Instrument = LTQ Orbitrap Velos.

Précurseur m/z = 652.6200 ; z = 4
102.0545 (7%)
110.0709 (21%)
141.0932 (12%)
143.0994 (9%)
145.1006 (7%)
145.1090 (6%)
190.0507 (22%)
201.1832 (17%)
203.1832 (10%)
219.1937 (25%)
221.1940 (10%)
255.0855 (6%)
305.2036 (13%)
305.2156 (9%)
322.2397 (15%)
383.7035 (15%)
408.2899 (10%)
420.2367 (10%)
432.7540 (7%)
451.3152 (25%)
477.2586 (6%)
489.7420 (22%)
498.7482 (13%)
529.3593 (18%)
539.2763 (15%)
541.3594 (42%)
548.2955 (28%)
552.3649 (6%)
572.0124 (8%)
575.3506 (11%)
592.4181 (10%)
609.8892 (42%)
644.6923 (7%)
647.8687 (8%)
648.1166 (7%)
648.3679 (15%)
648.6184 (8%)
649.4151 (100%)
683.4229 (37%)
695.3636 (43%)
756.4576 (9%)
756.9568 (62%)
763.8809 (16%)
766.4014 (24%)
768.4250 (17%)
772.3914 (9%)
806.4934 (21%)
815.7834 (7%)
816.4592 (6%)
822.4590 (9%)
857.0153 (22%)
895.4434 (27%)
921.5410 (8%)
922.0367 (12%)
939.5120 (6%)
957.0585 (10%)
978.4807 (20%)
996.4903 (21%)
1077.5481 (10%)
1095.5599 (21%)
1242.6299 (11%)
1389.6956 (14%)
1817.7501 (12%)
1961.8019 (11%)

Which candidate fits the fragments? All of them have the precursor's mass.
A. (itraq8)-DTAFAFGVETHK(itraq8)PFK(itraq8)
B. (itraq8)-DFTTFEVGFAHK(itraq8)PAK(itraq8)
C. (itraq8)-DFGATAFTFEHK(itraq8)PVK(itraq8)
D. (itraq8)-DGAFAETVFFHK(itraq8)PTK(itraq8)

Best fit: D

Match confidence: 99%
Ion assignments: 102.05: imm. E | 110.07: imm. H | 305.22: whole tag | 420.24: b1+ | 451.32: y1+ | 477.26: b2+ | 541.36: y4++ | 548.30: b3+ | 552.36: y2+ | 609.89: y5++ | 648.12: prec-H2O++++ | 648.37: prec-NH3++++ | 648.62: prec-NH3++++ M+1 | 649.42: y3+ | 683.42: y6++ | 695.36: b4+ | 756.96: y7++ | 763.88: b11++ | 766.40: b5+ | 806.49: y8++ | 857.02: y9++ | 895.44: b6+ | 921.54: y10++ | 922.04: y10++ M+1 | 957.06: y11++ | 978.48: b7-H2O+ | 996.49: b7+ | 1077.55: b8-H2O+ | 1095.56: b8+ | 1242.63: b9+ | 1389.70: b10+